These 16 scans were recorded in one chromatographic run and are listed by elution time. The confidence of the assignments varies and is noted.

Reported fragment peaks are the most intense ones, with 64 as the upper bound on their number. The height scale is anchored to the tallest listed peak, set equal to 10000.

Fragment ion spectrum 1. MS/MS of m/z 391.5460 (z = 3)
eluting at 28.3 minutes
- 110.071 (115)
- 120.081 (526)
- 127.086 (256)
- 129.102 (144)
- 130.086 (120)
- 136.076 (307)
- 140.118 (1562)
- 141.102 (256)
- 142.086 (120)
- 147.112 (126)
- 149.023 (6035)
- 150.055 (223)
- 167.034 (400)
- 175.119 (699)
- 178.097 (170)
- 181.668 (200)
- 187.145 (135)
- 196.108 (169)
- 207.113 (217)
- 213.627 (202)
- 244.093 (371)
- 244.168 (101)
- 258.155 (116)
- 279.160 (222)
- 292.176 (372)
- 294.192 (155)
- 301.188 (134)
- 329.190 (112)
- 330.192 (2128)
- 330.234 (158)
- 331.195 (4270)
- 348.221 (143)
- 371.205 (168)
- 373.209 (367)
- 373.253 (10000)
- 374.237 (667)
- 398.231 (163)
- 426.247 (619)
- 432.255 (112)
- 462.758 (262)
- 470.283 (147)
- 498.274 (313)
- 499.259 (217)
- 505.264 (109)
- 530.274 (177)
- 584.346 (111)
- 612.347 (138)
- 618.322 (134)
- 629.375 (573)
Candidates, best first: no reliable match

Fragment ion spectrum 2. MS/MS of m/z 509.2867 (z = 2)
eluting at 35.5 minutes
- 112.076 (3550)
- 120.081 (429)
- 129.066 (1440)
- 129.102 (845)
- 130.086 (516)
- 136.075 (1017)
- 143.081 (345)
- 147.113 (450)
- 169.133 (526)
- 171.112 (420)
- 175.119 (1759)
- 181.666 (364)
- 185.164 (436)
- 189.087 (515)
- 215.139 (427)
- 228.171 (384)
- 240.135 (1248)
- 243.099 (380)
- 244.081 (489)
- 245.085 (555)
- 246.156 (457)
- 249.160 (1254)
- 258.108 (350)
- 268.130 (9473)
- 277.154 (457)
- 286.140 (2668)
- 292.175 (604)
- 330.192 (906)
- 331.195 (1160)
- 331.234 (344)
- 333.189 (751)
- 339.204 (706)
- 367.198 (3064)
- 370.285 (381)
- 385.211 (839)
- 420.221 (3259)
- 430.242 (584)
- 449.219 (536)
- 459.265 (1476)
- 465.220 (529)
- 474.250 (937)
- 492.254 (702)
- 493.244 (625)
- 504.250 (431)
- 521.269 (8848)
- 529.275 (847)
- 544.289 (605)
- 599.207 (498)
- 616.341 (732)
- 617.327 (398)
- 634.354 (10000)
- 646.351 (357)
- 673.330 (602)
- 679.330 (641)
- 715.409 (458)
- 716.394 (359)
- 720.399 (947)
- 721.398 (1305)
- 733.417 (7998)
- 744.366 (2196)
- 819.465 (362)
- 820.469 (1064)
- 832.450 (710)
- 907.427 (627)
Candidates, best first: unknown

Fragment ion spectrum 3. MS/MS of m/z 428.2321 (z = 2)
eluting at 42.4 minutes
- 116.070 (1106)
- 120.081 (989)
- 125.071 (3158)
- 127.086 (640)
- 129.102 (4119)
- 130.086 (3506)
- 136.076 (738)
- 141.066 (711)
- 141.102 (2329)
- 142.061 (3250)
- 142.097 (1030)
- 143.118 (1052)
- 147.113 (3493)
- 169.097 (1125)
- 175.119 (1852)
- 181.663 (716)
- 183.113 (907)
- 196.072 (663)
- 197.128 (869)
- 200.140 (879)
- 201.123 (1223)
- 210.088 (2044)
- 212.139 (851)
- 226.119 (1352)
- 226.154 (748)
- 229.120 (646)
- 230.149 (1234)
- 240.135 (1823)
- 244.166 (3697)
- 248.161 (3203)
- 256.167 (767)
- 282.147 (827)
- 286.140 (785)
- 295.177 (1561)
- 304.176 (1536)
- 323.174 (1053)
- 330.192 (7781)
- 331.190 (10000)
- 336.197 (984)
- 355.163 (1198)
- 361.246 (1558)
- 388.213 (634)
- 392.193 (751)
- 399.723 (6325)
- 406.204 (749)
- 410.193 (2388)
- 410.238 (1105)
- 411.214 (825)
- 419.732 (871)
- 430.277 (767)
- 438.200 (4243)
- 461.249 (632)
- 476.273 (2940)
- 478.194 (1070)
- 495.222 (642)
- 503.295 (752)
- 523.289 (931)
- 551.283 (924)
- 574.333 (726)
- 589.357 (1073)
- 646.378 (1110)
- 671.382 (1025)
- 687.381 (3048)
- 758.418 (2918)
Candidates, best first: unknown

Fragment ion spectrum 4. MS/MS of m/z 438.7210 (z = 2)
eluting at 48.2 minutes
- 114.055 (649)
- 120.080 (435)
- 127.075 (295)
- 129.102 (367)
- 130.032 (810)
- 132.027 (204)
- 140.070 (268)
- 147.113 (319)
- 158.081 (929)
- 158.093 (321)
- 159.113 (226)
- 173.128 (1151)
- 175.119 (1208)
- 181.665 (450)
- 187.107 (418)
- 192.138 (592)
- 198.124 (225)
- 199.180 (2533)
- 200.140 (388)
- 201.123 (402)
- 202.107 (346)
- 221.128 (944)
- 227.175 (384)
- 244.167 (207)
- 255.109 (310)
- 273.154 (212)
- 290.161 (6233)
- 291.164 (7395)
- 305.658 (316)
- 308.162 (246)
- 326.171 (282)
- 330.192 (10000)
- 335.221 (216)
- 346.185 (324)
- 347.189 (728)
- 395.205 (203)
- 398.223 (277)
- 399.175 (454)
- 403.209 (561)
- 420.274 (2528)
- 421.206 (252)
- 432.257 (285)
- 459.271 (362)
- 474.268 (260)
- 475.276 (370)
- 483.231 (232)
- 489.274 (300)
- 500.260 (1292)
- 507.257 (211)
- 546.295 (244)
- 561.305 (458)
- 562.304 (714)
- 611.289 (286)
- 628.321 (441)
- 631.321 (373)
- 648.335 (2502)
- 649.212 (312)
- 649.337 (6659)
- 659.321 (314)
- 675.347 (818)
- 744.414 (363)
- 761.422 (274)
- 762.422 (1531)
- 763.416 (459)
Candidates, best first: not identified

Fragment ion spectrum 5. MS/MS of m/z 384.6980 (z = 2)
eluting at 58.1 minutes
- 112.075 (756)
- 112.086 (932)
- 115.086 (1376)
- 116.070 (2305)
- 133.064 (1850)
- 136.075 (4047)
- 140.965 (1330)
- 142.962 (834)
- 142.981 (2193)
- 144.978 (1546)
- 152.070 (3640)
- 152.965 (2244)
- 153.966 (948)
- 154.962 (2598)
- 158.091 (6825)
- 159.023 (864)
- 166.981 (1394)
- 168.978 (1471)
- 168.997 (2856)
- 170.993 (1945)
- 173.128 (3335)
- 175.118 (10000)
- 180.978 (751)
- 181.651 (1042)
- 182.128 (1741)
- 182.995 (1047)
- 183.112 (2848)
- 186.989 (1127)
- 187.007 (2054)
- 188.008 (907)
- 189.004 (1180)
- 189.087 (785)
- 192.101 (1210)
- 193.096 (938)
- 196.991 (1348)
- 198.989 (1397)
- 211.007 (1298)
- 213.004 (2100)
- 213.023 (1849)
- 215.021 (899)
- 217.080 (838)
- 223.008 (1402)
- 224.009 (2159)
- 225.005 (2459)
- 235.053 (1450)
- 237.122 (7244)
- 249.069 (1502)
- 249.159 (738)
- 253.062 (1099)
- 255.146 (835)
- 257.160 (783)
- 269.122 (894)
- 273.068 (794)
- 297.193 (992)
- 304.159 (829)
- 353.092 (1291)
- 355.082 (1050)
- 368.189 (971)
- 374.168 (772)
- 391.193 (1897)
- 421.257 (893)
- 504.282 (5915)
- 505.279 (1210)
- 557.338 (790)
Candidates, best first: no confident match

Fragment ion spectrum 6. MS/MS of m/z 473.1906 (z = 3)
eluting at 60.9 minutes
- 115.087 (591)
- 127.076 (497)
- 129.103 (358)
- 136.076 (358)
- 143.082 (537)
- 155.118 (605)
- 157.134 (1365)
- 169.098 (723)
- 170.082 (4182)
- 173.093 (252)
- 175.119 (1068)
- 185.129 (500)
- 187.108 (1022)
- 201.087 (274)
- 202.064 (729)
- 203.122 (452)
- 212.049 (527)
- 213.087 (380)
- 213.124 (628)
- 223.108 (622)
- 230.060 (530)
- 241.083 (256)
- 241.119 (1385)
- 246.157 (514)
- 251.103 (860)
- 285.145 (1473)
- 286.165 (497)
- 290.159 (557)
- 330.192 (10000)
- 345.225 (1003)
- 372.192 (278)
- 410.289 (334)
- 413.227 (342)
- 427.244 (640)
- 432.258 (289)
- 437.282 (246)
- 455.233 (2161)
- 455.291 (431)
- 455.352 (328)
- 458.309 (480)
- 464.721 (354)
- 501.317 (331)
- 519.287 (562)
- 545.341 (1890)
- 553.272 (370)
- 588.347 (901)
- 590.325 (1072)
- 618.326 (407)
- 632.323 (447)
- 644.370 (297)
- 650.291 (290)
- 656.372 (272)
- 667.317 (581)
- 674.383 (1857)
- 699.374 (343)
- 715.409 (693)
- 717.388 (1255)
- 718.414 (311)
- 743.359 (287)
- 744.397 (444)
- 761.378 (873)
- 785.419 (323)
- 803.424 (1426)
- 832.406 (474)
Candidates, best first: no peptide assigned

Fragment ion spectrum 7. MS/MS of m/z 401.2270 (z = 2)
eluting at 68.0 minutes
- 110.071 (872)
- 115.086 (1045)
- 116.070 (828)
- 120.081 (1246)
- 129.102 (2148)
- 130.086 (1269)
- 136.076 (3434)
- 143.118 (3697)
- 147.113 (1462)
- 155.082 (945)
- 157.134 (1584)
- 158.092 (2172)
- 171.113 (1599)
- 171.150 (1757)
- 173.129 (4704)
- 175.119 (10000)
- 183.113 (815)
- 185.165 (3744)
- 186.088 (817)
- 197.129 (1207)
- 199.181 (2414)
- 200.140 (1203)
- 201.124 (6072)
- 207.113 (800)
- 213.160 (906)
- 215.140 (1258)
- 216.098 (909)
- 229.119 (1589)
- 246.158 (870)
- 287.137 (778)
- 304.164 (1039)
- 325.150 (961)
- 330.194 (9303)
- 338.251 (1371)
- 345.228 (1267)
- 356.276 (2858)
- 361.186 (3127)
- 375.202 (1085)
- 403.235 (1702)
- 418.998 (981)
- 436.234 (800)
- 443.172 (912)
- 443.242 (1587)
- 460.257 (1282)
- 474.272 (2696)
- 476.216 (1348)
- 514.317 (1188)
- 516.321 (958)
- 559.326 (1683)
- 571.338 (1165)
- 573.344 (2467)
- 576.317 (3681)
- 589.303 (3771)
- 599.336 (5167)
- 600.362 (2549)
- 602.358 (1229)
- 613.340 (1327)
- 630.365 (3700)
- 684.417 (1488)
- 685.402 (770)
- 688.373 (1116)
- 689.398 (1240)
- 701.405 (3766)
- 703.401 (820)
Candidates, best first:
  DLVVAER | 0.40
  IVIDADR | 0.35
  LDVLGER | 0.05
Explained peaks, taking the likeliest candidate: y1 (175.119); y2 (304.164); y3 (375.202); y4 (474.272); y5 (573.344); b2 (229.119); y1-NH3 (158.092); y2-NH3 (287.137); a2 (201.124)
Looks chimeric with: VANLVER (2+, m/z 400.74): b2 (171.113); y3 (403.235); y4 (516.321); y5 (630.365); y6 (701.405)

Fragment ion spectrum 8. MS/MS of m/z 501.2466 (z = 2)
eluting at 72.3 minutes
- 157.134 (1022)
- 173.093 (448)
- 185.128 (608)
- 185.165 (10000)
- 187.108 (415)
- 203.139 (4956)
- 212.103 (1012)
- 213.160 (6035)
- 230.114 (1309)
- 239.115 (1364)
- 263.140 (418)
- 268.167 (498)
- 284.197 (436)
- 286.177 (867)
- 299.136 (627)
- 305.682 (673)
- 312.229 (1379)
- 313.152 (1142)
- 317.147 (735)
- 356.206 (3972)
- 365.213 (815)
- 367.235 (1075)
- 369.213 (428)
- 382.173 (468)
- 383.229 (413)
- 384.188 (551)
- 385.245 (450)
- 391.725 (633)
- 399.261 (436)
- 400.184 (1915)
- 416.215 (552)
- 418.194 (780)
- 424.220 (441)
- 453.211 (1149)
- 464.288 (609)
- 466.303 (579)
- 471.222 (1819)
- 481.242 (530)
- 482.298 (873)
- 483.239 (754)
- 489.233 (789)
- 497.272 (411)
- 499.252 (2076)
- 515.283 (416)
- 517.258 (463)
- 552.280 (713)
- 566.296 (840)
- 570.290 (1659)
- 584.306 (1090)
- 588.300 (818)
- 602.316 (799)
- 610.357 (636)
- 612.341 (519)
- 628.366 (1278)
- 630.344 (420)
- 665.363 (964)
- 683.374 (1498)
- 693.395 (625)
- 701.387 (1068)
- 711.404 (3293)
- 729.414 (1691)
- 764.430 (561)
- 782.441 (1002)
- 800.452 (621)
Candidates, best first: unassigned

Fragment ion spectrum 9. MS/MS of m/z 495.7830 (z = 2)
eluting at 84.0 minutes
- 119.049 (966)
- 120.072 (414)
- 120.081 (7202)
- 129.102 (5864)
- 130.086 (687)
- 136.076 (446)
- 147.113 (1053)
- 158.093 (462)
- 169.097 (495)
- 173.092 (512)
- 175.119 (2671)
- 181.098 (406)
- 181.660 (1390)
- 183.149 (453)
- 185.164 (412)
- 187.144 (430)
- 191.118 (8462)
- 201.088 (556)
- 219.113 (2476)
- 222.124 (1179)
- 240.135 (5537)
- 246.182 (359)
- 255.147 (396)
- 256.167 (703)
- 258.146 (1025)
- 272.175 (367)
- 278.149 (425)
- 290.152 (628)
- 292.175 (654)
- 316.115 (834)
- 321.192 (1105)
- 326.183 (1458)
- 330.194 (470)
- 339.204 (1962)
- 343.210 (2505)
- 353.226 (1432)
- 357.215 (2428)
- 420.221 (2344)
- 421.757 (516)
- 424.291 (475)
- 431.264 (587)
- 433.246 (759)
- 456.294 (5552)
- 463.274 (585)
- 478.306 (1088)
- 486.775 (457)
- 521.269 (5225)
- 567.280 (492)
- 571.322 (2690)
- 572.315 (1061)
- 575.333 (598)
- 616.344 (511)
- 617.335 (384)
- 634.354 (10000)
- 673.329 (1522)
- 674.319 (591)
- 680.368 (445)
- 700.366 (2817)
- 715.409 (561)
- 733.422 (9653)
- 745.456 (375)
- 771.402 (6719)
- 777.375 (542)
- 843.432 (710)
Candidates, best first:
  LGSVTSSALR | 0.50
Explained peaks: y1 (175.119); y6 (634.354); y7 (733.422); b3 (258.146); b4 (357.215); y1-NH3 (158.093); y6-H2O (616.344); y7-H2O (715.409); b3-H2O (240.135); b4-H2O (339.204); precursor-H2O^2 (486.775)
Looks chimeric with: AFAEDLPAR (2+, m/z 495.26): b2 (219.113); b3 (290.152); y3 (343.210); y4 (456.294); y5 (571.322); y6 (700.366); y7 (771.402)

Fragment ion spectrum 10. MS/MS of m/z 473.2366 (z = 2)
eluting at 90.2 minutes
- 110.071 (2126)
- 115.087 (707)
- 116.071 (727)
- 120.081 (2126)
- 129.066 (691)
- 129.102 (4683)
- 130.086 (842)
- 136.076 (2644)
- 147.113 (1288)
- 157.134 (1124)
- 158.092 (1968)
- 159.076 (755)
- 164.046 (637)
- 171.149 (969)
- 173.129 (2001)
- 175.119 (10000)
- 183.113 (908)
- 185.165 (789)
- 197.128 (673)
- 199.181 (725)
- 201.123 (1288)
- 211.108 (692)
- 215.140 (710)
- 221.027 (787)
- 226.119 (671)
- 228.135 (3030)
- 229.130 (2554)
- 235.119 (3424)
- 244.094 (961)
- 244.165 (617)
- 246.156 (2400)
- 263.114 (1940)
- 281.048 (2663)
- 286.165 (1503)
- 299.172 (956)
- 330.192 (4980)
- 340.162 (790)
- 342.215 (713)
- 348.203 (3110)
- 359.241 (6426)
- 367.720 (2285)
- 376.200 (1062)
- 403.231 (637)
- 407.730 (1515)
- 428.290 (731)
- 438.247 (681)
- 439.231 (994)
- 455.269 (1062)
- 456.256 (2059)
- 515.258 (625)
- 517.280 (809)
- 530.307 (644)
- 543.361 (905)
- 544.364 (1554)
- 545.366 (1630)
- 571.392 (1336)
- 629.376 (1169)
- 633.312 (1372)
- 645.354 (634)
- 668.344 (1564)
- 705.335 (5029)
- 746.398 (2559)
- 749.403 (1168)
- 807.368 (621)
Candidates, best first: unidentified

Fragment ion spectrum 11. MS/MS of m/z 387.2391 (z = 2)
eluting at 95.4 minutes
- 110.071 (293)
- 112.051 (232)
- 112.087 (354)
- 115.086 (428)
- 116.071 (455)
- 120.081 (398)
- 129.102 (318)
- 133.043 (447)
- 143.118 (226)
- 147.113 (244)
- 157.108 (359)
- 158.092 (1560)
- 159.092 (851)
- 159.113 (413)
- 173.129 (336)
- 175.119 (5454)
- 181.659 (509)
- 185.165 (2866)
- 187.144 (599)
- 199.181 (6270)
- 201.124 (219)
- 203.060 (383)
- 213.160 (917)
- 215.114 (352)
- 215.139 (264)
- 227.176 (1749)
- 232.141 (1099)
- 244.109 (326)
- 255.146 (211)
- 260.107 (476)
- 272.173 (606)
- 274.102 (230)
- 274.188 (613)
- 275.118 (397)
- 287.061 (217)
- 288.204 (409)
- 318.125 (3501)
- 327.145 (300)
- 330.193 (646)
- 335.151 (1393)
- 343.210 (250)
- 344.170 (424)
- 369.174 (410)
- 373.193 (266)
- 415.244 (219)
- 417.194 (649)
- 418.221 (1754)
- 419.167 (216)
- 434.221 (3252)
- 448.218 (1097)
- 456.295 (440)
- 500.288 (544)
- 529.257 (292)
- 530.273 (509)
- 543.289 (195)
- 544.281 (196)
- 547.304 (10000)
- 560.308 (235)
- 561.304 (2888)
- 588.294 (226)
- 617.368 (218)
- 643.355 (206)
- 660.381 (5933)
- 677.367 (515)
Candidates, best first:
  LIGMALR | 0.70
Explained peaks: y1 (175.119); y2 (288.204); y5 (547.304); b2 (227.176); y1-H2O (157.108); y1-NH3 (158.092); y5-NH3 (530.273); a2 (199.181); int. GMA (260.107); int. IGMA (373.193); Imm-R-NH3 (112.087)

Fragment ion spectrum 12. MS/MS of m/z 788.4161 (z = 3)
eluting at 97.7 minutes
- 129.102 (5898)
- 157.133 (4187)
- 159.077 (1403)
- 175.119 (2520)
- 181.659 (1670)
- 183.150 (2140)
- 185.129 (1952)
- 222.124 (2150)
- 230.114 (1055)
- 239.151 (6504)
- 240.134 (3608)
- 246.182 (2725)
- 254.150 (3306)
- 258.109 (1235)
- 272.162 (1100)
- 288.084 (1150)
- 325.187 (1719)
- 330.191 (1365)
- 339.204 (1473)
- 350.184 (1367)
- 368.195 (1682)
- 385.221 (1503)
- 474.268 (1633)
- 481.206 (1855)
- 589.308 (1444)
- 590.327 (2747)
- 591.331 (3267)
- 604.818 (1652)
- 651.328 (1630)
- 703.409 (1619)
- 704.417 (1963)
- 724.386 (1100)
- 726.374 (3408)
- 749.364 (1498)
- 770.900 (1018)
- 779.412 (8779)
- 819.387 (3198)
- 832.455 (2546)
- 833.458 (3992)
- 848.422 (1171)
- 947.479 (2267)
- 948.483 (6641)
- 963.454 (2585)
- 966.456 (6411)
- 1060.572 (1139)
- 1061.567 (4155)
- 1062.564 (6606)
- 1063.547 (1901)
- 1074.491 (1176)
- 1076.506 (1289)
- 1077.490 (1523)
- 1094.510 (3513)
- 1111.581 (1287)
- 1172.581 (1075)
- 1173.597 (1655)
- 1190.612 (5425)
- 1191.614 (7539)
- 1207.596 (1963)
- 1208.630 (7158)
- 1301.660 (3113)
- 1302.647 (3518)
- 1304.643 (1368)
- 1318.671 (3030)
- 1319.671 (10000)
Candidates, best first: no confident match
Seems to contain ions of: TGDPLQFTEDEGIR (2+, m/z 789.38): b2 (159.077); y1 (175.119); y4 (474.268); y7 (819.387); y8 (966.456); y9 (1094.510); y10 (1207.596); y11 (1304.643)

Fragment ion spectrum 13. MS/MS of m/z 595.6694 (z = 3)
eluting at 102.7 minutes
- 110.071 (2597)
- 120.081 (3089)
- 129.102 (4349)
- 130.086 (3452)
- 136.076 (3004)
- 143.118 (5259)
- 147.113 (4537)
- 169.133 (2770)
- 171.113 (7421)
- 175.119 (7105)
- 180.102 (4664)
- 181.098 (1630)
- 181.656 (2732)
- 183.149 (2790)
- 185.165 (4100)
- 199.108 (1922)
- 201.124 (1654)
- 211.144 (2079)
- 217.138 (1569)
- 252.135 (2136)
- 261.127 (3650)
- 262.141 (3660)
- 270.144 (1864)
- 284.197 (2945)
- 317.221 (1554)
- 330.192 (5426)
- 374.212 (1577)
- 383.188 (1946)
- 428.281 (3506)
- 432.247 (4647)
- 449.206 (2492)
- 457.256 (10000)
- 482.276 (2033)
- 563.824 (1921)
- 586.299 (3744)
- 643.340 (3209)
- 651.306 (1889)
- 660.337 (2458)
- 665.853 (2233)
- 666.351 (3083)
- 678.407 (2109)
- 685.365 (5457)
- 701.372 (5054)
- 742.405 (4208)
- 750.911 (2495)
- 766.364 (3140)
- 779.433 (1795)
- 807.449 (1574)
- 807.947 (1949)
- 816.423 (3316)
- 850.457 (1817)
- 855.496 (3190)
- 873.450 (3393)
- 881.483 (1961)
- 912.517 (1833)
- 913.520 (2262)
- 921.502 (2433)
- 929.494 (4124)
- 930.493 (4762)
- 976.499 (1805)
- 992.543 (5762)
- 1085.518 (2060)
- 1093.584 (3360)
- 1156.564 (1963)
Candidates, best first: no peptide assigned

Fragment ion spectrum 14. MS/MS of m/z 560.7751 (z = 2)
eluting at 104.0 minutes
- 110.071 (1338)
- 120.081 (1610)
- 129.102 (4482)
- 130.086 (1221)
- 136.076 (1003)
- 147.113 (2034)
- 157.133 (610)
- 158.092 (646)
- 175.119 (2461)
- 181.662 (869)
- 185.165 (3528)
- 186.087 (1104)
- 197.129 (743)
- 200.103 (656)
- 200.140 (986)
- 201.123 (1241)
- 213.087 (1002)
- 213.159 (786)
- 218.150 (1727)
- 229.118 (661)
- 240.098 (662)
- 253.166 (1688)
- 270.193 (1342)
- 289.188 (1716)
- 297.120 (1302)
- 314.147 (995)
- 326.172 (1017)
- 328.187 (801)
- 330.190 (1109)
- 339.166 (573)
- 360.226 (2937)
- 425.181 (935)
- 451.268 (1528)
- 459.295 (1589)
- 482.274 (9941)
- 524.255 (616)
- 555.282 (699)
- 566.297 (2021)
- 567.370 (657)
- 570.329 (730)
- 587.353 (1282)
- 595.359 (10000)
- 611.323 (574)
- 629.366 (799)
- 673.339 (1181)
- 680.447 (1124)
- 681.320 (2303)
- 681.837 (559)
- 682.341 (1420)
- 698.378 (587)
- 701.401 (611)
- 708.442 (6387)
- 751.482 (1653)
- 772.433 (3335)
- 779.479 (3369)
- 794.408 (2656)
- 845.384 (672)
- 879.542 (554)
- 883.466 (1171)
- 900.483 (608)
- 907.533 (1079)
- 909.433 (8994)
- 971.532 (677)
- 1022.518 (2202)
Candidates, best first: not identified
Seems to contain ions of: LRPDILAQGQQVAAAK (3+, m/z 560.33): y1 (147.113); y2 (218.150); b2 (270.193); y3 (289.188); y4 (360.226); y5 (459.295); b4 (482.274); y6 (587.353); b5 (595.359); b6 (708.442); y8 (772.433); b7 (779.479); b8 (907.533); y10 (971.532)

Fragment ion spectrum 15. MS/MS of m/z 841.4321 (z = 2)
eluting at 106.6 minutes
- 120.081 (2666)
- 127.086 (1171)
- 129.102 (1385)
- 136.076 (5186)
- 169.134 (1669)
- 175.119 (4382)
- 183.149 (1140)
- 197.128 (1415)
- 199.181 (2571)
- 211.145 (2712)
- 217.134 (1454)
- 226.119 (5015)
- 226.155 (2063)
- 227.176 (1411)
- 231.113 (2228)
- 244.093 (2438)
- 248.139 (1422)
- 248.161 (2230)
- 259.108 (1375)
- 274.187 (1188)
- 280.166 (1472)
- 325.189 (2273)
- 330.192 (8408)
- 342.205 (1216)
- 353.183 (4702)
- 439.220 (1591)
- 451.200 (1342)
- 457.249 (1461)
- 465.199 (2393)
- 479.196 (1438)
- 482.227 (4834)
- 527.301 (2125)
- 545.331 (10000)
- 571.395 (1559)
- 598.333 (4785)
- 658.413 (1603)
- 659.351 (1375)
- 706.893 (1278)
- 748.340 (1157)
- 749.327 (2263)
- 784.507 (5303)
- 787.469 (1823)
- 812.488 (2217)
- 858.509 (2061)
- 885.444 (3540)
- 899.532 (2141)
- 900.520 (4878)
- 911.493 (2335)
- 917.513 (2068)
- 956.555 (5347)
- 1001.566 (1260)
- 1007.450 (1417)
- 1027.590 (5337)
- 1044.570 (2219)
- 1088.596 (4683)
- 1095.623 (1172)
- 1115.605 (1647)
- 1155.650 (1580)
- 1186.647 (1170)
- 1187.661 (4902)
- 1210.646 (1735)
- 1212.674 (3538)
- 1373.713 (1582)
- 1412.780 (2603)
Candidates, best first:
  GADLDDPHIFLAELR | 0.45
  IQSAGGGASAVDAARGHR picked at isotope +1 | 0.15
Explained peaks, taking the likeliest candidate: y1 (175.119); y9 (1095.623); y10 (1210.646); b3 (244.093); Imm-F (120.081)
Looks chimeric with: LLDQGQAGDNVGLLLR (2+, m/z 841.46): b2 (227.176); b3 (342.205); y5 (571.395); y7 (784.507); y8 (899.532); y9 (956.555); y10 (1027.590); y11 (1155.650); y12 (1212.674)

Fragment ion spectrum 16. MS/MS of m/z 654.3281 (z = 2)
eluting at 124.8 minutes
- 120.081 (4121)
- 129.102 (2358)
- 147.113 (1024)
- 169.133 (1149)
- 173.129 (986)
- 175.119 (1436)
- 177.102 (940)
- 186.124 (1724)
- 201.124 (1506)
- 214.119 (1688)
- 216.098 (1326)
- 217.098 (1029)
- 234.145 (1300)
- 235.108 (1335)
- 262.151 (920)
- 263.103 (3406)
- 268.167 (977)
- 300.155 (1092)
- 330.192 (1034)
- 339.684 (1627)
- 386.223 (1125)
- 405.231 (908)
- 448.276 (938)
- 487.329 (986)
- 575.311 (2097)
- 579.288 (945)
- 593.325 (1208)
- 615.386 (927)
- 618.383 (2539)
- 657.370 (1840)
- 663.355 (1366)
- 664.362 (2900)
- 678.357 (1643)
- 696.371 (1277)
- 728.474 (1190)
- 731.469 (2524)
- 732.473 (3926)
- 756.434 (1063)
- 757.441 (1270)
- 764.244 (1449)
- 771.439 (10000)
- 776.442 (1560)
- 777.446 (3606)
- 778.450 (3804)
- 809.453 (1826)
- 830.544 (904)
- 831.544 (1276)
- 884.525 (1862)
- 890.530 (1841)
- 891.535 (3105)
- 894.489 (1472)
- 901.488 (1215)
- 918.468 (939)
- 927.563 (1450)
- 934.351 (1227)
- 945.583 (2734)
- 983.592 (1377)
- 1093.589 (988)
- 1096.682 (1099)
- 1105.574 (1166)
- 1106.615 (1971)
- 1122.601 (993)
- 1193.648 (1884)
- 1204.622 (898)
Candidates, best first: unassigned
Seems to contain ions of: AVPAAAQASVLVLPVAIESR (3+, m/z 654.72): y1 (175.119); y2 (262.151); b3 (268.167); y5 (575.311); y7 (771.439); y8 (884.525); y9 (983.592)

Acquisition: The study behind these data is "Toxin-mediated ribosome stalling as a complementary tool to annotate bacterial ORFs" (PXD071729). Sample: Mycobacterium tuberculosis H37Rv. Protein cleavage by trypsin. Spectra from Orbitrap Eclipse.